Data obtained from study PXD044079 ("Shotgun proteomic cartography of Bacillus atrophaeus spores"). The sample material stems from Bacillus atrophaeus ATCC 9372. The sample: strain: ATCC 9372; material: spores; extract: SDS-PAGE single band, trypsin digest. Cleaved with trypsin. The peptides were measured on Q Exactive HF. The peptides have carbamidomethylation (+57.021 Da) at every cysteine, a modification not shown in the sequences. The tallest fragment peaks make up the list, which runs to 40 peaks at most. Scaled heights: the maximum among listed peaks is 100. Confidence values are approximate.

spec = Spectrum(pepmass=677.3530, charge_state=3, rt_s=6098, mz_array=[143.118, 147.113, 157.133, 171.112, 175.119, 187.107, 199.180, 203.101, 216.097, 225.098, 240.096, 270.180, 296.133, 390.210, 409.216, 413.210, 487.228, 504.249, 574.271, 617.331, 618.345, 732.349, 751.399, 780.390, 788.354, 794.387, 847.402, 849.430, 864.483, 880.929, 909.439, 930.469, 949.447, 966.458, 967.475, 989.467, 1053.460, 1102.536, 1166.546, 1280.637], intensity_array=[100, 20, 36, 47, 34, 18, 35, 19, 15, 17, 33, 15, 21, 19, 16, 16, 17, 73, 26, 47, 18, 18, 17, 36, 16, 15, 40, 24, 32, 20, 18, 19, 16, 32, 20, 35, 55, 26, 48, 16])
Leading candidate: GIVSVASHIIGSDMQQM(+15.99)IK [toss-up]; GIVSVASHIIGSDM(+15.99)QQMIK [long shot]
Protein's organism: Bacillus atrophaeus
Precursor neutral mass: 2029.037 Da
Assignments for the leading candidate:
  147.113 y1+ +K
  794.387 y6+
  1053.460 y9+ +GSD
  1166.546 y10+ +I
  880.929 y16++
  930.469 y17++ +V
  171.112 b2+ +GI
  270.180 b3+ +V
  751.399 b8+
  864.483 b9+ +I
  390.210 y3-NH3+
  989.467 y9-CH4SO+
  143.118 a2+
  296.133 int. ASH
  409.216 int. ASHI